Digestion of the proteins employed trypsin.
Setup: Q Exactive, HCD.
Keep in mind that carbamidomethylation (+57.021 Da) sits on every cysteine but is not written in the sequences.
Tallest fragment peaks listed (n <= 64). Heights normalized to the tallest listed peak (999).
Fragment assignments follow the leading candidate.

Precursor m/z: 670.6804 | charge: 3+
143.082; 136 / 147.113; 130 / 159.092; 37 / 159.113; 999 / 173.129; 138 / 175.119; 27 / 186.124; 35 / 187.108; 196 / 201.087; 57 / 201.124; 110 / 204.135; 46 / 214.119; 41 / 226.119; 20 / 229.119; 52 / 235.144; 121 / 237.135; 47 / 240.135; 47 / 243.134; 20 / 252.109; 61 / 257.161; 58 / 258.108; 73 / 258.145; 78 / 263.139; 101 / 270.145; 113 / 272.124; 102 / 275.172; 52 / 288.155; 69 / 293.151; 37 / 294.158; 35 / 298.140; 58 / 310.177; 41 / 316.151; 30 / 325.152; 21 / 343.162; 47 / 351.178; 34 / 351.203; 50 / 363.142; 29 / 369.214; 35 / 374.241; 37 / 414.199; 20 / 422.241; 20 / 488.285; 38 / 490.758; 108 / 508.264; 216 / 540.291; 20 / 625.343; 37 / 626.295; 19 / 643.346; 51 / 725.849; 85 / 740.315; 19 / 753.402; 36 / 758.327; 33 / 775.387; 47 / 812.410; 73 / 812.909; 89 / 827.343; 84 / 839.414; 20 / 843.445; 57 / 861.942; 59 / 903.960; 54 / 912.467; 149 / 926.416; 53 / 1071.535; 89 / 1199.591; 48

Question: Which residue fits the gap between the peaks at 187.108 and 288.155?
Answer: Taking the difference yields 101.047, in agreement with threonine (T), residue mass 101.048.

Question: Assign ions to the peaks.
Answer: 159.113 is a2, 187.108 is b2, 912.467 is y15^2, 173.129 is int(VT-28), 147.113 is y1, 270.145 is b3-18, 201.124 is int(VT), 812.909 is y13^2 isotope, 258.145 is y2-17, 812.410 is y13^2, 288.155 is b3, 252.109 is int(HN), 861.942 is y14^2, 257.161 is y2-18, 903.960 is y15-17^2, 275.172 is y2, 229.119 is int(LD), 214.119 is int(NV), 488.285 is y4, 374.241 is y3, 625.343 is y5, 753.402 is y6, 186.124 is int(NV-28), 369.214 is b4-18, 351.178 is int(HNV), 243.134 is int(IE)

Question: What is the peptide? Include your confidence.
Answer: SVTVIERDELDQHNVQK (confidence 0.99)

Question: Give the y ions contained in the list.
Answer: y1, y2, y3, y4, y5, y6, y13, y14 and y15.

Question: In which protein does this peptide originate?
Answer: TonB-dependent siderophore receptor (EAY07_17120, A0AAW4B7J6), residues 64 to 80; number of other genes with the same peptide: 2.